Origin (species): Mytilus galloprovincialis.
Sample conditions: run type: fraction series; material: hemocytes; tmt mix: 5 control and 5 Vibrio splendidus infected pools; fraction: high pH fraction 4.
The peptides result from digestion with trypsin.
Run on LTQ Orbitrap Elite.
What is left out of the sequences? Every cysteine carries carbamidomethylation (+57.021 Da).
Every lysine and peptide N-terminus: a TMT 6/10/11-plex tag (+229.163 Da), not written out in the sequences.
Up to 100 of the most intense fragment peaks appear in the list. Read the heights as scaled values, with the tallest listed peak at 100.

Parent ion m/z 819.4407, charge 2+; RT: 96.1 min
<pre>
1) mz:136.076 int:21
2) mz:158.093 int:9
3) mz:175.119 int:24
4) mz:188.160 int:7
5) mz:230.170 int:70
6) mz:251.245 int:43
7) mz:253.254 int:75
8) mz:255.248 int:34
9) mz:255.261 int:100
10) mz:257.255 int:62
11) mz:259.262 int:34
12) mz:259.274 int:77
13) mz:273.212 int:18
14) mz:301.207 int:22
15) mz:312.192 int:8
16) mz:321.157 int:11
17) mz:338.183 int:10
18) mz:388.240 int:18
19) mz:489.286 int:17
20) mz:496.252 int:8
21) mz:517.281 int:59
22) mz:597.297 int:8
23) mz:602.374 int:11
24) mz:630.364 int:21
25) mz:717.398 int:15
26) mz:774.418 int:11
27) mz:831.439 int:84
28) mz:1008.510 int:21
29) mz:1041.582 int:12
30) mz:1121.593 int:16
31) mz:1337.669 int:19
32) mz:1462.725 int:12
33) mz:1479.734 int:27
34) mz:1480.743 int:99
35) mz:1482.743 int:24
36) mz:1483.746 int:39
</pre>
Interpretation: ASEISGGPLTGTYR (confident, 99%)
Modifications: only the fixed ones
Theoretical neutral mass: 1636.8623 Da
Mass error: +2.8 ppm
Intensity explained: 45%
Backbone bonds with an ion: 11 of 13
Order taken from the database: P8-L9, G11-T12
Labelled peaks: 136.076 Y immonium; 158.093 y1-NH3; 175.119 y1; 230.170 whole tag; 273.212 a1; 301.207 b1; 312.192 int(PLT); 321.157 y2-NH3; 338.183 y2; 388.240 b2; 489.286 a3; 496.252 y4; 517.281 b3; 597.297 y5; 602.374 a4; 630.364 b4; 717.398 b5; 774.418 b6; 831.439 b7; 1008.510 y10; 1041.582 b9; 1121.593 y11; 1337.669 y13